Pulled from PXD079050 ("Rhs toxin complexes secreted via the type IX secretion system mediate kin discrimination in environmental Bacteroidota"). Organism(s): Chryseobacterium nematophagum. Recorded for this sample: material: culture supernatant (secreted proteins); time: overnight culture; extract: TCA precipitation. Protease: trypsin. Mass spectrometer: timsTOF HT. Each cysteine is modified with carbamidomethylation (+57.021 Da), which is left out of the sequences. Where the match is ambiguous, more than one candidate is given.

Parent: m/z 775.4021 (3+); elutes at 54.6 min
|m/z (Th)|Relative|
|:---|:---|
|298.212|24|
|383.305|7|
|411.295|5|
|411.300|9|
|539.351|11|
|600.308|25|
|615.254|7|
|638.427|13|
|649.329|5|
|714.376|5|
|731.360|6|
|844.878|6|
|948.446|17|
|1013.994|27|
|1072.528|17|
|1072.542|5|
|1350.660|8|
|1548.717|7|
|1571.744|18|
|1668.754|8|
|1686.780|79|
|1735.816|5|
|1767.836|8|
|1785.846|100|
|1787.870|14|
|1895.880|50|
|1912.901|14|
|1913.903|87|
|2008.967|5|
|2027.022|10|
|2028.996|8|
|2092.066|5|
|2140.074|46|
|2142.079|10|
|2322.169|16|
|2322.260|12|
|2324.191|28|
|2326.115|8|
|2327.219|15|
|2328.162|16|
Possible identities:
- ALLLQVN[Deamidated]GAFHSPLMMPAQER [90%]
Chemical formula: C103H166N28O29S2
Share of listed intensity explained: 77%
Bonds covered: 9 of 20
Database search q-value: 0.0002
Protein: Malonyl CoA-acyl carrier protein transacylase (fabD, A0A3M7TD08)
Residues: 184-204
Precursor neutral mass: 2323.184 Da
Peak assignments: 600.308: y5, 731.360: y6, 1072.528: y9, 1571.744: y14, 1686.780: y15, 1785.846: y16, 1913.903: y17, 2027.022: y18, 1013.994: y18^2, 2140.074: y19, 298.212: b3, 411.295: b4, 539.351: b5, 638.427: b6, 1668.754: y15-18, 1767.836: y16-18, 1895.880: y17-18, 948.446: y17-18^2, 2008.967: y18-18, 383.305: a4, 2324.191: parent